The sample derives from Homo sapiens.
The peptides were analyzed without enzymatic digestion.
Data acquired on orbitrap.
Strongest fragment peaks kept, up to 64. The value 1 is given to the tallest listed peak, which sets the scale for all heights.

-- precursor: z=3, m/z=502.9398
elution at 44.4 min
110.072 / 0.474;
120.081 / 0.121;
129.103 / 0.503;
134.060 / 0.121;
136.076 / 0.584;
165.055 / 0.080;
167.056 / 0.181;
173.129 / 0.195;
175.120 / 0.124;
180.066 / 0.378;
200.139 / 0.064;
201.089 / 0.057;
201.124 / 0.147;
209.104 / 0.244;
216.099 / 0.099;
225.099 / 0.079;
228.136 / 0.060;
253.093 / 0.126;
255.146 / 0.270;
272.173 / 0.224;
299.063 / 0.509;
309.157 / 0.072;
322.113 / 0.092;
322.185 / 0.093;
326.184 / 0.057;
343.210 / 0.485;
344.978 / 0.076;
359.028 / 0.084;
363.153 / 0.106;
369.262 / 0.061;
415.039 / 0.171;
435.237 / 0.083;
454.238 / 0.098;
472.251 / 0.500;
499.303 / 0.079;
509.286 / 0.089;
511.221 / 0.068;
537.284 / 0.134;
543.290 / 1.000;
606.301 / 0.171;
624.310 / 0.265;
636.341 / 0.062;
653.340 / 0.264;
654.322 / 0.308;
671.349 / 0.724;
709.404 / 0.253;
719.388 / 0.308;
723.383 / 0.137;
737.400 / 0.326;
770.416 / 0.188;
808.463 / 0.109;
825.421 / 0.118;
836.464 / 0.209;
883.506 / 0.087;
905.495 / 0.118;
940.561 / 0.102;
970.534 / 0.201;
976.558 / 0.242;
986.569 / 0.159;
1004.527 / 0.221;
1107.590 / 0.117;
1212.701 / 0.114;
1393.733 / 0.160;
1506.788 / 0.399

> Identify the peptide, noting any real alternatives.
LSQAHSLVQAEAPR
Certainty: 99%

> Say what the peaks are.
175.120	y1
272.173	y2
343.210	y3
472.251	y4
543.290	y5
671.349	y6
770.416	y7
883.506	y8
970.534	y9
1107.590	y10
1393.733	y13
201.124	b2
537.284	b5
624.310	b6
737.400	b7
836.464	b8
255.146	y2-NH3
326.184	y3-NH3
454.238	y4-H2O
653.340	y6-H2O
654.322	y6-NH3
606.301	b6-H2O
719.388	b7-H2O
509.286	b10-H2O²⁺
173.129	a2
709.404	a7
200.139	internal-VQ-CO
201.089	internal-AE
209.104	internal-AH
216.099	internal-SQ
225.099	internal-HS
228.136	internal-VQ
110.072	imm. H

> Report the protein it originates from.
Mitochondrial import inner membrane translocase subunit Tim29 (TIMM29, Q9BSF4), residues 247 to 260.